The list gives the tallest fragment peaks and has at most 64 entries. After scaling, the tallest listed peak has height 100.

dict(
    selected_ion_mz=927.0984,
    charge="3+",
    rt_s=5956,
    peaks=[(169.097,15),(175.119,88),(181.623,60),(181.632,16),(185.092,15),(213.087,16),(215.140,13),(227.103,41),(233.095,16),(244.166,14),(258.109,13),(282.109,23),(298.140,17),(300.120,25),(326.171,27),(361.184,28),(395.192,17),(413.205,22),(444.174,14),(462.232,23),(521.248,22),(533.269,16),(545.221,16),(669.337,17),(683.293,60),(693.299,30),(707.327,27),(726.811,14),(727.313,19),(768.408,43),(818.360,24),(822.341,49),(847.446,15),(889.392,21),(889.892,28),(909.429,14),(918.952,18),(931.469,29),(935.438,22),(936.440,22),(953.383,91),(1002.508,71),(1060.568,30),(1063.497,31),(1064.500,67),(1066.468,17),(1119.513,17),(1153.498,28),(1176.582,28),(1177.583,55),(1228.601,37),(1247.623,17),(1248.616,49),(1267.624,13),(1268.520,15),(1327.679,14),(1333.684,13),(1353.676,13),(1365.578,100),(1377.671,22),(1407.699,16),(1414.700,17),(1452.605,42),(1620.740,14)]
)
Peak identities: y1 +R (175.119) | y3 +GE (361.184) | y4 +T (462.232) | y5 +A (533.269) | y6 +C(cam) (693.299) | y7 +E (822.341) | y8 +M (953.383) | y9 +I (1066.468) | y10 +S (1153.498) | y11 +D (1268.520) | y12 +P (1365.578) | y12²⁺ (683.293) | y13 +S (1452.605) | y13²⁺ (726.811) | y16²⁺ +PEV (889.392) | b6 (669.337) | b7 +V (768.408) | b8 +Y (931.469) | b9 +A (1002.508) | b11 +PE (1228.601) | b12 +V (1327.679) | b13 +S (1414.700) | int. AP (169.097) | int. SP (185.092) | int. PD (213.087) | int. PE (227.103) | int. SPD-H2O (282.109) | int. APE (298.140) | int. SPD (300.120) | int. PEV (326.171) | int. PEVS (413.205) | y13²⁺ 13C (727.313) | y16²⁺ 13C (889.892)
What it could be:
* LGPC(cam)LQVYAPEVSPDSIMEC(cam)ATGER [very strong, 99%]
Elemental formula: C117H187N31O41S3
Calculated mass: 2778.2663 Da
Error: +2.5 ppm
Share of listed intensity explained: 60%
Bonds covered: 17 of 24
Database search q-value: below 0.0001

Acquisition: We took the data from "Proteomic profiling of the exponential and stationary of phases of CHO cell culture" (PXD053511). Taxonomy: Cricetulus griseus. Recorded for this sample: strain: CHO-K1GS (non-antibody producing); material: cell pellet; medium: CD FortiCHO with 4 mM L-glutamine; treatment: cycloheximide before harvest; dose: 100 µg/ml for 5 min; time: 96 h (exponential phase). Peptides were produced with trypsin as the protease. Recorded with HCD fragmentation (instrument: Orbitrap Eclipse).